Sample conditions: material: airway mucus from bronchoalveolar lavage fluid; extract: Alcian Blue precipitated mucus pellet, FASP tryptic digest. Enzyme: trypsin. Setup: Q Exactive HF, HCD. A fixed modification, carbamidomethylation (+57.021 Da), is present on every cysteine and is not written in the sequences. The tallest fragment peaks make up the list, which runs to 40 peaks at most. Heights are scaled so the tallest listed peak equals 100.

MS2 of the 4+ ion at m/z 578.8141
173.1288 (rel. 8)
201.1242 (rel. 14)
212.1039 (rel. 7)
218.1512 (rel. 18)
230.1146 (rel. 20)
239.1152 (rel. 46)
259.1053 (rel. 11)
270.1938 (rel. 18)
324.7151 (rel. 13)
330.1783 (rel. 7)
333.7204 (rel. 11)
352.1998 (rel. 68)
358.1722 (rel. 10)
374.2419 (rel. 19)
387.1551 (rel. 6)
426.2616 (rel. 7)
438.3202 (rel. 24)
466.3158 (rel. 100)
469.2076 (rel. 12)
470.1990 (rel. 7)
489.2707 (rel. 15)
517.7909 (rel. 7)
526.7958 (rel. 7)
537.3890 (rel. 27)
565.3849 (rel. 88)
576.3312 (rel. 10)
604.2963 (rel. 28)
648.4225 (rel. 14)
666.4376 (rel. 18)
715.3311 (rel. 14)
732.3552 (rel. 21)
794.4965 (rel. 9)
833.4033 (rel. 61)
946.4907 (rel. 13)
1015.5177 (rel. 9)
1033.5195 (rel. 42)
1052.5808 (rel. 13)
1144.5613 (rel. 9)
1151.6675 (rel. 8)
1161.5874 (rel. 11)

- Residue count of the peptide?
  22 residues.

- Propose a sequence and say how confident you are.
  RIPVVTQGSNVQSLTQDDGVAK
Confidence in the match: near certain, 99%
Other contenders: n/a

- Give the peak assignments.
  218.15 is y2 | 374.24 is y4 | 489.27 is y5 | 604.30 is y6 | 732.36 is y7 | 833.40 is y8 | 946.49 is y9 | 1033.52 is y10 | 1161.59 is y11 | 270.19 is b2 | 466.32 is b4 | 565.38 is b5 | 666.44 is b6 | 333.72 is b6^2 | 794.50 is b7 | 426.26 is b8^2 | 1052.58 is b10 | 526.80 is b10^2 | 1151.67 is b11 | 576.33 is b11^2 | 201.12 is y2-NH3 | 715.33 is y7-NH3 | 358.17 is y7-NH3^2 | 1015.52 is y10-H2O | 1144.56 is y11-NH3 | 648.42 is b6-H2O | 324.72 is b6-H2O^2 | 517.79 is b10-H2O^2 | 438.32 is a4 | 537.39 is a5 | 212.10 is internal TQ-H2O | 230.11 is internal TQ | 259.11 is internal GSN | 387.16 is internal DDGV